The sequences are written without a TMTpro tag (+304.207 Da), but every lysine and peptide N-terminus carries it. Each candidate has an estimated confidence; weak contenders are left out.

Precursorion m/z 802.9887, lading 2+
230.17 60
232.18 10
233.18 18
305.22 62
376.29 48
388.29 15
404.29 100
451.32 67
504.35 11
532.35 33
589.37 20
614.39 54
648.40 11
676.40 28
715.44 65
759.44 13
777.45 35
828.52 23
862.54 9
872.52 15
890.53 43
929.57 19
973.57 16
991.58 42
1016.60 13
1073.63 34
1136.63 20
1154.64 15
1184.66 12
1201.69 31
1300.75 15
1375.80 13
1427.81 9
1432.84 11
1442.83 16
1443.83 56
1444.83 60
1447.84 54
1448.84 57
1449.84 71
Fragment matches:
404.29: b1
451.32: y1
715.44: y3
305.22: tag ion
614.39: y2
376.29: a1
890.53: b6
991.58: b7
777.45: b5
1073.63: y7
532.35: b2
1201.69: y8
676.40: b4
828.52: y4
589.37: b3
1136.63: b8-18
929.57: y5
973.57: b7-18
872.52: b6-18
1154.64: b8
759.44: b5-18
1016.60: y6
1184.66: y8-17
504.35: a2
648.40: a4
862.54: a6
Peptide call: VQGSTLTYK 0.99
Calculated monoisotopic mass: 1603.9431 Da
Backbone bonds with an ion: 8 of 8
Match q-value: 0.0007
Observed mass: 1603.963 Da
Order not shown by the fragments: none

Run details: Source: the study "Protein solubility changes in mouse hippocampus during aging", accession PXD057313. The sample derives from Mus musculus. Conditions of this sample: run type: fraction series; material: hippocampus; fraction: 8. Peptides were generated by digestion with trypsin. The fragmentation method was HCD, and the measurements were made on Orbitrap Exploris 480.